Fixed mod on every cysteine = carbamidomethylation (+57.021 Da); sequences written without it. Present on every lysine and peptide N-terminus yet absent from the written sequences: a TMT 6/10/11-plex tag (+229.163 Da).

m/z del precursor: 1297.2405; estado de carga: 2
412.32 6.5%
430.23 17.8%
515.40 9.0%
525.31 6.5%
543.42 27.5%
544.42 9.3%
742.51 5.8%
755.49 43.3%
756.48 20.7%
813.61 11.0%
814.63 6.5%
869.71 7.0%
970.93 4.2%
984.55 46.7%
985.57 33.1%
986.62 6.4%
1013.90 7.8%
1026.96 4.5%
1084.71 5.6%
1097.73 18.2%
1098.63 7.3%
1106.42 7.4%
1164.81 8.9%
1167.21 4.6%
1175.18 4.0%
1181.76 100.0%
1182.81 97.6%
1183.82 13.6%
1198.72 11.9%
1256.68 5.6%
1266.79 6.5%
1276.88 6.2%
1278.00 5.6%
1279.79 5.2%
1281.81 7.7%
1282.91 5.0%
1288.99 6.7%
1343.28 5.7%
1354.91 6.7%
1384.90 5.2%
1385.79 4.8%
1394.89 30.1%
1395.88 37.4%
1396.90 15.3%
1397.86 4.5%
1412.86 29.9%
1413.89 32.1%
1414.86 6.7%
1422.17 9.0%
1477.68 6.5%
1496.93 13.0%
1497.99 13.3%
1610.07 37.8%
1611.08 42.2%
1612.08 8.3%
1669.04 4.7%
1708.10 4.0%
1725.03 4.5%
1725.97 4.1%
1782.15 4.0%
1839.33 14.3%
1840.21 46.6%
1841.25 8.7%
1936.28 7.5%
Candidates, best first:
  LSLPDNDLTTLPASIANLINLR, probability 99%
Mods: only the fixed ones
Chemical formula: C112[13C]4H198N29[15N]O36
Theoretical neutral mass: 2592.4690 Da
Matched intensity: 69%
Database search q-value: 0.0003
Protein's organism: Homo sapiens
Measured neutral mass: 2592.466 Da
Stretches of unproven order: L1-S2, P4-D5, T10-L11, A13-I15, N17-R22
Identified fragments:
b2-H2O	412.32
b2	430.23
y4 or a3	515.40
b3-H2O	525.31
b3	543.42
b3 iso1	544.42
y6	742.51
b5	755.49
b5 iso1	756.48
y7	813.61
y7 iso1	814.63
b6	869.71
b7	984.55
b7 iso1	985.57
y10	1084.71
b8	1097.73
b8 iso1	1098.63
y11-NH3	1164.81
y11	1181.76
b9	1198.72
y12-H2O	1276.88
y12-H2O iso1	1278.00
b10-H2O	1281.81
b10-H2O iso1	1282.91
a11	1384.90
b11-H2O	1394.89
y13	1395.88
y13 iso1	1396.90
b11	1412.86
b11 iso1	1413.89
y14	1496.93
y14 iso1	1497.99
y15	1610.07
y15 iso1	1611.08
y16-NH3	1708.10
y16	1725.03
y16 iso1	1725.97

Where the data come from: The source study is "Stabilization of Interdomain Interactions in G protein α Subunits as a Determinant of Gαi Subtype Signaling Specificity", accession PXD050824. Species of origin: Homo sapiens. Cleaved with trypsin. Note that the data were acquired on Orbitrap Fusion with CID fragmentation. MS2 resolution: low (0.5 m/z tolerance).